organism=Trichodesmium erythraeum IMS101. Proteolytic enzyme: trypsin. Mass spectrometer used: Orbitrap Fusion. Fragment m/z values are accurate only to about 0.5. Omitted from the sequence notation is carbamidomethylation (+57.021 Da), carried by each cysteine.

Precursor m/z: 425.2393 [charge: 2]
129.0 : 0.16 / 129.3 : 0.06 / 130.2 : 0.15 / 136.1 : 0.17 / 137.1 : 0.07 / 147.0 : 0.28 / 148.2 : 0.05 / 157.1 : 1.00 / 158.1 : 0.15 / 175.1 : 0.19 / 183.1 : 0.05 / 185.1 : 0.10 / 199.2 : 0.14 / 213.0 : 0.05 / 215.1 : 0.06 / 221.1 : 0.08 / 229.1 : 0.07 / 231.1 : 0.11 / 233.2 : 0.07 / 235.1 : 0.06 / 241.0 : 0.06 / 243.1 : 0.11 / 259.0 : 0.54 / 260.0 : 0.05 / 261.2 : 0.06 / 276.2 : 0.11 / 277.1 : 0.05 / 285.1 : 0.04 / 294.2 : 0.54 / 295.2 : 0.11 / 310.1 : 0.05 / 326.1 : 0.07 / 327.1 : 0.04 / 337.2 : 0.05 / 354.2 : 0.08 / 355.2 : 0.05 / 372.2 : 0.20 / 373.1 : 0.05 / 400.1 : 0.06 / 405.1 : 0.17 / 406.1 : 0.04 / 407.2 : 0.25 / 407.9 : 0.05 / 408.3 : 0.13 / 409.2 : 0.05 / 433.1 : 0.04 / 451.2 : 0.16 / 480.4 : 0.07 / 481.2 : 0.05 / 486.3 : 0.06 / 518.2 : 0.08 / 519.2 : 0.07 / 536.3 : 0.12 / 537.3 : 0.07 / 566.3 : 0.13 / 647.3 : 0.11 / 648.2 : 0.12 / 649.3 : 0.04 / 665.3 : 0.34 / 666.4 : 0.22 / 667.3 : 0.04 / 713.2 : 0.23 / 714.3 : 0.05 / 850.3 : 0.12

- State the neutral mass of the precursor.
  848.464 Da, i.e. (m/z − 1.00728) × 2.

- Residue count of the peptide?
  It has 7 residues.

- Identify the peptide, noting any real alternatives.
  1. AIEEIFK	0.99

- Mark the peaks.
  [(129.0, "y1-H2O"), (147.0, "y1"), (157.1, "a2"), (185.1, "b2"), (276.2, "y2-H2O"), (294.2, "y2"), (407.2, "y3"), (518.2, "y4-H2O"), (536.3, "y4"), (647.3, "y5-H2O"), (665.3, "y5")]

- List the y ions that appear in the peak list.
  y1, y2, y3, y4 and y5.